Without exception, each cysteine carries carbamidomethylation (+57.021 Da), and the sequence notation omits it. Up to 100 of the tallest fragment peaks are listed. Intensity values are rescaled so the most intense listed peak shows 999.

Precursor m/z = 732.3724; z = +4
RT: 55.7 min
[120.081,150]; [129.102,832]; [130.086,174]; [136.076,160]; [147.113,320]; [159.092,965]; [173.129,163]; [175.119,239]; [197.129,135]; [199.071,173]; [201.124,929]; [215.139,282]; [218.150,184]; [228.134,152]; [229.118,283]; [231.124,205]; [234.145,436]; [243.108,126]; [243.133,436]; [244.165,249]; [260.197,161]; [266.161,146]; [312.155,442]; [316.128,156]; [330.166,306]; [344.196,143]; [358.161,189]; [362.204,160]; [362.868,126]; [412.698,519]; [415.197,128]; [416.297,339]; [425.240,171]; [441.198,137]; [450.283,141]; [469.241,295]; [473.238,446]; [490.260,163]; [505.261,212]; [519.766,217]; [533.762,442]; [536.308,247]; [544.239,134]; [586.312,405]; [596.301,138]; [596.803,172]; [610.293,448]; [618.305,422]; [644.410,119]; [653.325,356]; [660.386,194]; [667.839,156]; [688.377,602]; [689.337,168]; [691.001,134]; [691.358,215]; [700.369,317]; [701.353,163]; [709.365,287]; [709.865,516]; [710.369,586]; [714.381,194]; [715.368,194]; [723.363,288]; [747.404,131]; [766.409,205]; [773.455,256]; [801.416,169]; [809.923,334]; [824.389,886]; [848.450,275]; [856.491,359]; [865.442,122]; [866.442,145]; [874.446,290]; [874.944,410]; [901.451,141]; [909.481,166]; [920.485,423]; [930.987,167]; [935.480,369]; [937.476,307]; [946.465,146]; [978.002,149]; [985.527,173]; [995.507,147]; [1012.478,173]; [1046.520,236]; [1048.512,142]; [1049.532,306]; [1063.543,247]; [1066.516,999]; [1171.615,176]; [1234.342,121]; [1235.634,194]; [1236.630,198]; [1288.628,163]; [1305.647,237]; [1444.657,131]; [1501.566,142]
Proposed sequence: KHAASDVDLEIESLLNQQSTKEQQSK
Confidence: secure
Monoisotopic mass: 2925.4680 Da
Error: -2.5 ppm
Explained intensity: 60%
Bonds covered: 20 of 25
Taxon: Homo sapiens
Precursor neutral mass: 2925.460 Da
Residues whose order the peaks leave open: K1-H2, A3-D6, K21-E22
Fragment annotation:
129.102: y1-H2O
130.086: y1-NH3
147.113: y1
173.129: internal SL-CO
201.124: internal SL
215.139: internal LE-CO
228.134: internal LN
229.118: internal DL
234.145: y2
243.108: internal NQ
243.133: internal LE
266.161: b2
312.155: internal IES-H2O
330.166: internal IES
344.196: y3-H2O
358.161: internal DLE
362.204: y3
412.698: b8^2+
469.241: b9^2+
473.238: y4-NH3
490.260: y4
533.762: b10^2+
596.301: y10^2+
596.803: y10^2+ M+1
610.293: b6
653.325: y11^2+
689.337: b13-H2O^2+
691.358: b7-H2O
701.353: y12-NH3^2+
709.365: b7
709.865: y12^2+
710.369: y12^2+ M+1
747.404: y6
766.409: y13^2+
801.416: y14-NH3^2+
809.923: y14^2+
824.389: b8
848.450: y7
865.442: y15-H2O^2+
874.446: y15^2+
874.944: y15^2+ M+1
909.481: a9
930.987: y16^2+
935.480: y8
937.476: b9
995.507: y17^2+
1046.520: y9-NH3
1048.512: b10-H2O
1063.543: y9
1066.516: b10
1305.647: y11

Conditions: Sample species: Homo sapiens. Sample conditions: clinical group: histologically normal; time: fetal; material: ovary; extract: basic reversed-phase peptide fractionation; method: basic reversed-phase fractionation, LTQ Orbitrap Elite; fraction: 08. Proteolysis was carried out with trypsin. Peptides were fragmented with HCD.